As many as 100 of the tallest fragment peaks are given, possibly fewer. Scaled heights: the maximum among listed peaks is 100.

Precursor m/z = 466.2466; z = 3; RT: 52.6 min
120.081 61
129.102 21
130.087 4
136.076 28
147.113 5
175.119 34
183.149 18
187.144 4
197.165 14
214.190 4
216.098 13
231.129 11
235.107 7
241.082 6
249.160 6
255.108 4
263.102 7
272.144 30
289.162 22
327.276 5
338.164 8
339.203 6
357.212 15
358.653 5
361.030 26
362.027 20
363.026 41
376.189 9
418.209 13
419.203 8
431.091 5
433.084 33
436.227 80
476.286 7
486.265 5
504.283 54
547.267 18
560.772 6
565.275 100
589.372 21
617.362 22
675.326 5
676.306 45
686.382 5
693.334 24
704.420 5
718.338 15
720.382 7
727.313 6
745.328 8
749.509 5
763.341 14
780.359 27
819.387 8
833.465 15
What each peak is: immonium F 120.08 | y1 175.12 | a2 214.19 | internal-SQ 216.10 | internal-DF-CO 235.11 | internal-DF 263.10 | y2 289.16 | y5-H2O^2+ 338.16 | b3-H2O 339.20 | b3 357.21 | internal-LDF 376.19 | y3-NH3 419.20 | y3 436.23 | a4 476.29 | b4-H2O 486.27 | b4 504.28 | y4-H2O 547.27 | y4 565.28 | a5 589.37 | b5 617.36 | y5-H2O 675.33 | y5-NH3 676.31 | b6-H2O 686.38 | y5 693.33 | y6-NH3 763.34 | y6 780.36
ID: KLDFLSQEFNR
Estimated probability: 99%
PTMs: none
Formula: C63H97N17O19
Precursor error: +2.4 ppm
Backbone bonds with an ion: 8 of 10
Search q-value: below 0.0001
Source protein: YicC family protein (BruAb1_0485, Q57EQ4)
Residues whose order the peaks leave open: K1-D3

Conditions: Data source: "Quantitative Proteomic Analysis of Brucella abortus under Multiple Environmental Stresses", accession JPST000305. Sample source (organism): Brucella abortus. Proteolysis: trypsin. Source instrument: Q Exactive.